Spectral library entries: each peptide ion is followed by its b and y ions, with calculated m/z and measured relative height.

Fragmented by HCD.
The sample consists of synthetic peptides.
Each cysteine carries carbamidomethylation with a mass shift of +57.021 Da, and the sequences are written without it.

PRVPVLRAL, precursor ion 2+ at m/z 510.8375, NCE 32
<peaks>
132.102/240 "y1+"
203.139/50 "y2+"
254.161/519 "b2+"
353.230/100 "b3+"
409.772/509 "b7++"
445.290/110 "b8++"
462.311/150 "y8++"
549.351/300 "b5+"
662.435/220 "b6+"
668.445/999 "y6+"
767.514/639 "y7+"
</peaks>

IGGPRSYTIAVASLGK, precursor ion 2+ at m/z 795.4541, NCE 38
<peaks>
147.113/280 "y1+"
171.113/140 "b2+"
204.134/999 "y2+"
228.134/20 "b3+"
317.218/310 "y3+"
325.187/20 "b4+"
404.250/290 "y4+"
416.719/80 "b8++"
473.261/130 "b9++"
475.287/160 "y5+"
481.288/60 "b5+"
508.780/250 "b10++"
558.314/50 "b11++"
568.320/30 "b6+"
574.356/50 "y6+"
593.833/20 "b12++"
645.393/40 "y7+"
731.383/40 "b7+"
832.431/390 "b8+"
945.515/330 "b9+"
1016.552/859 "b10+"
1115.621/230 "b11+"
1186.658/150 "b12+"
1273.690/210 "b13+"
1386.774/60 "b14+"
1443.795/50 "b15+"
</peaks>

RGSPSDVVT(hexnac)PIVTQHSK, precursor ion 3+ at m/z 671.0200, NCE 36
<peaks>
147.113/20 "y1+"
234.145/80 "y2+"
300.640/30 "b6++"
350.175/70 "b7++"
371.204/300 "y3+"
455.261/90 "y8++"
499.262/70 "y4+"
600.274/999 "b6+"
699.342/709 "b7+"
798.410/330 "b8+"
812.462/40 "y7+"
899.465/290 "y15++"
909.515/669 "y8+"
</peaks>

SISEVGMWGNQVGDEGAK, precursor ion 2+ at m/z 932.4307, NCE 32
<peaks>
147.113/160 "y1+"
201.123/679 "b2+"
218.150/70 "y2+"
275.171/290 "y3+"
288.155/290 "b3+"
404.214/490 "y4+"
417.198/320 "b4+"
516.266/60 "b5+"
519.241/200 "y5+"
573.288/60 "b6+"
576.262/999 "y6+"
580.770/30 "y11++"
646.290/30 "y12++"
675.331/490 "y7+"
704.328/20 "b7+"
803.389/130 "y8+"
890.408/30 "b8+"
917.432/190 "y9+"
974.454/799 "y10+"
1160.533/519 "y11+"
1291.574/90 "y12+"
1348.595/360 "y13+"
1447.663/60 "y14+"
1646.712/10 "b16+"
1663.738/20 "y16+"
</peaks>

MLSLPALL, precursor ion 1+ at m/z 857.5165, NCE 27
<peaks>
245.132/110 "b2+"
245.186/150 "y2+"
316.223/30 "y3+"
332.164/180 "b3+"
413.276/999 "y4+"
445.248/40 "b4+"
526.360/50 "y5+"
542.301/10 "b5+"
613.338/100 "b6+"
726.422/40 "b7+"
</peaks>

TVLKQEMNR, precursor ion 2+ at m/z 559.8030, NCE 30
<peaks>
175.119/200 "y1+"
201.123/779 "b2+"
314.207/50 "b3+"
403.203/370 "y6++"
420.202/70 "y3+"
459.745/879 "y7++"
509.279/130 "y8++"
549.245/290 "y4+"
677.304/999 "y5+"
699.404/30 "b6+"
805.398/669 "y6+"
918.483/859 "y7+"
</peaks>

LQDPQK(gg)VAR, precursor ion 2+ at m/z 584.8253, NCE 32
<peaks>
175.119/60 "y1+"
242.150/220 "b2+"
246.156/70 "y2+"
345.224/80 "y3+"
357.177/160 "b3+"
406.741/330 "y6++"
464.254/40 "y7++"
528.283/20 "y8++"
587.362/90 "y4+"
715.421/50 "y5+"
812.474/999 "y6+"
824.426/10 "b6+"
927.501/669 "y7+"
1055.559/30 "y8+"
</peaks>